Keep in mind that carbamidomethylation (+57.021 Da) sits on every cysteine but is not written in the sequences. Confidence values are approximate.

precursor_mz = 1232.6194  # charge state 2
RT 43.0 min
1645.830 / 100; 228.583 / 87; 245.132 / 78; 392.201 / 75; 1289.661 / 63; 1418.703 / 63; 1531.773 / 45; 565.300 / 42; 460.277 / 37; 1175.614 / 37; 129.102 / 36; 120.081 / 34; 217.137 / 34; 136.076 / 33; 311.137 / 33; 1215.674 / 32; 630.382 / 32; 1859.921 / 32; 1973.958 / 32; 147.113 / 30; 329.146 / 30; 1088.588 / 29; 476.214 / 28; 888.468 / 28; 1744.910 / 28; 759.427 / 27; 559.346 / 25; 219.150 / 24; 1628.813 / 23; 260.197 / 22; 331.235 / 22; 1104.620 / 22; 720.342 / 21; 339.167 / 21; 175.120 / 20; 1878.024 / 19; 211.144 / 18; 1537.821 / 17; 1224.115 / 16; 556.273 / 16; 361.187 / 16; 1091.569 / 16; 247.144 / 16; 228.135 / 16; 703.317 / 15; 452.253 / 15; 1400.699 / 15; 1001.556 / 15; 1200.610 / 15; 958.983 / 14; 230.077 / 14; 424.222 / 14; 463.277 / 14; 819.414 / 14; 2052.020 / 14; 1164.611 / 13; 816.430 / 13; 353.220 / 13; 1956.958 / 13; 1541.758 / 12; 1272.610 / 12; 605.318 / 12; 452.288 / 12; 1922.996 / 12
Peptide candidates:
#1 LMFVNDVNLENSSLEEAVEALK [99%]
Molecular formula: C107H174N26O38S; Explained intensity: 69%; Species: Homo sapiens; Order not fixed by the main ion series: L1-M2
Ion assignments: 120.081 [imm(F)]; 129.102 [y(1)-H2O]; 147.113 [y(1)]; 217.137 [a(2)]; 219.150 [int(FV-CO)]; 228.135 [int(NL)]; 230.077 [int(ND)]; 245.132 [b(2)]; 247.144 [int(FV)]; 260.197 [y(2)]; 329.146 [int(VND)]; 331.235 [y(3)]; 361.187 [int(FVN)]; 392.201 [b(3)]; 460.277 [y(4)]; 476.214 [int(FVND)]; 559.346 [y(5)]; 605.318 [b(5)]; 630.382 [y(6)]; 703.317 [b(6)-NH3]; 720.342 [b(6)]; 759.427 [y(7)]; 819.414 [b(7)]; 888.468 [y(8)]; 1001.556 [y(9)]; 1088.588 [y(10)]; 1175.614 [y(11)]; 1224.115 [prec-NH3^2]; 1289.661 [y(12)]; 1400.699 [y(13)-H2O]; 1418.703 [y(13)]; 1531.773 [y(14)]; 1628.813 [y(15)-NH3]; 1645.830 [y(15)]; 1744.910 [y(16)]; 1859.921 [y(17)]; 1956.958 [y(18)-NH3]; 1973.958 [y(18)]

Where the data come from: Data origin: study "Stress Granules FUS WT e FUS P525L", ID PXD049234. Derived from Homo sapiens. The study characterises the protein content of stress granules in a neural human cell model carrying wild-type FUS or the ALS-linked FUS P525L mutant. Stress granules induced by arsenite were immunoprecipitated through GFP-tagged G3BP1, with beads-only controls, in triplicate. For digestion, trypsin was used. Mass spectrometer: Orbitrap Exploris 480. Fragmentation method: HCD.